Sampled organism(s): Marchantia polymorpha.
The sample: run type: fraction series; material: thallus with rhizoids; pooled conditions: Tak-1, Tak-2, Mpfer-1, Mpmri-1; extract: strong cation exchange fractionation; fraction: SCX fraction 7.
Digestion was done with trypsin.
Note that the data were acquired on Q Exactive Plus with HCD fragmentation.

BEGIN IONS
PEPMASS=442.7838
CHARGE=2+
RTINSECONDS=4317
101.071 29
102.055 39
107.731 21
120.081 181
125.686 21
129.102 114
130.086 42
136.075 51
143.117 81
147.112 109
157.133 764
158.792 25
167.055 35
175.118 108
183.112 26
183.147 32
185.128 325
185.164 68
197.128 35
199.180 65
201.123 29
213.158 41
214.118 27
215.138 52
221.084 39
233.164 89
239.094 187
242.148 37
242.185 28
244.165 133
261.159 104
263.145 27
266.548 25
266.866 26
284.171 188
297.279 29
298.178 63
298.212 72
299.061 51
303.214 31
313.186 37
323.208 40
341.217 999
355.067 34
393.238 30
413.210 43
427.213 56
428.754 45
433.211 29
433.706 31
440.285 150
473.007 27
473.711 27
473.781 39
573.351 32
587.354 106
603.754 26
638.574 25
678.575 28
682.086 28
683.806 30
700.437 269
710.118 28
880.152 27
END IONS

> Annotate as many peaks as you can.
- 341.217: y3
- 157.133: a2
- 185.128: b2
- 700.437: y6
- 120.081: immonium F
- 440.285: y4
- 244.165: y2
- 129.102: y1-H2O
- 147.112: y1
- 587.354: y5
- 261.159: int LF
- 233.164: int LF-CO
- 298.212: b3
- 130.086: y1-NH3
- 323.208: y3-H2O
- 197.128: int VP

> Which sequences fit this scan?
AILFVPPK
Match confidence: confident, 99%

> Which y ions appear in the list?
y1, y2, y3, y4, y5 and y6.